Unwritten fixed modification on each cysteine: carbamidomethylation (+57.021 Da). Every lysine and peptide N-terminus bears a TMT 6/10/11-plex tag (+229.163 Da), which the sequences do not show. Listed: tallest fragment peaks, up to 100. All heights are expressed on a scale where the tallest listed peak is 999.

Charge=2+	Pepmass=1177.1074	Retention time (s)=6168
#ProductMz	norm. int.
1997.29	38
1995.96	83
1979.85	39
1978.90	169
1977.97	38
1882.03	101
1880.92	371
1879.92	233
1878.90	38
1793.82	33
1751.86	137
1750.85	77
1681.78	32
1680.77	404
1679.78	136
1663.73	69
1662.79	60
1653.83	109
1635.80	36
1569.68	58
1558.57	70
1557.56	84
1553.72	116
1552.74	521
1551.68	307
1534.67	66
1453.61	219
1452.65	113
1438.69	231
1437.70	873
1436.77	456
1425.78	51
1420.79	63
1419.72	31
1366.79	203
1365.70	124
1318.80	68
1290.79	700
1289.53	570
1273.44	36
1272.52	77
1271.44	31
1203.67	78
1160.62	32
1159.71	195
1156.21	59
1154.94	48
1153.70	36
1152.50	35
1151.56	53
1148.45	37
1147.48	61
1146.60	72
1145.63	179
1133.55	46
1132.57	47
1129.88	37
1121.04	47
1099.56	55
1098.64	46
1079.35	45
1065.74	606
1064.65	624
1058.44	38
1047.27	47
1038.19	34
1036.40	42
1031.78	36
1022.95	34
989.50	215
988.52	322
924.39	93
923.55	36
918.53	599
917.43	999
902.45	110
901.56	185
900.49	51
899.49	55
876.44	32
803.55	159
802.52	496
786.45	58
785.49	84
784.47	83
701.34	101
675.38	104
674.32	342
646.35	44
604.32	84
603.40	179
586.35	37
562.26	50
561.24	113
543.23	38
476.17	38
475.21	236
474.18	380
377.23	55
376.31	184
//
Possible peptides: {"EDSLQDAWDYVQAQVK": "almost certain, 99%"}
Modified residues: only the fixed ones; Elemental formula: C99[13C]8H163N23[15N]2O34; Theoretical neutral mass: 2352.2003 Da; Precursor error: -0.0 ppm; Intensity explained: 49%; Cleavages seen: 10 of 15; Protein match: CD82 antigen (CD82, P27701); Taxon: Homo sapiens
Fragment ions: y(1) 376.31 | y(3) 603.40 | y(5) 802.52 | y(6) 901.56 | y(7) 1064.65 | y(9) 1365.70 | y(10) 1436.77 | y(14) 1879.92 | b(2) 474.18 | b(3) 561.24 | b(6) 917.43 | b(7) 988.52 | b(9) 1289.53 | b(10) 1452.65 | b(13) 1750.85 | b(14) 1878.90 | y(3)-NH3 586.35 | y(10)-NH3 1419.72 | b(3)-H2O 543.23 | b(6)-H2O 899.49 | b(9)-NH3 1272.52 | a(4) 646.35 | b(4) or y(4) 674.32 | y(5)-H2O or b(5)-H2O 784.47 | y(5)-NH3 or b(5)-NH3 785.49 | y(11) or b(11) 1551.68 | b(12) or y(12) 1679.78 | y(1) iso1 377.23 | b(3) iso1 562.26 | y(3) iso1 604.32 | y(5) iso1 803.55 | y(6) iso1 902.45 | b(6) iso1 918.53 | b(7) iso1 989.50 | b(9)-NH3 iso1 1273.44

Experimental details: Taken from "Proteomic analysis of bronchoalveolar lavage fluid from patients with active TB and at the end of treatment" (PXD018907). Sample species: Homo sapiens. Recorded for this sample: material: bronchoalveolar lavage fluid supernatant; mixed groups: active TB pretreatment and end of treatment in one TMT set; extract: albumin and IgG depleted, C18 StageTip fractionated peptides; fraction: fraction 5. The sample was digested using trypsin. MS instrument: Orbitrap Fusion Lumos | fragmentation: CID. MS2 resolution: low (0.5 m/z tolerance).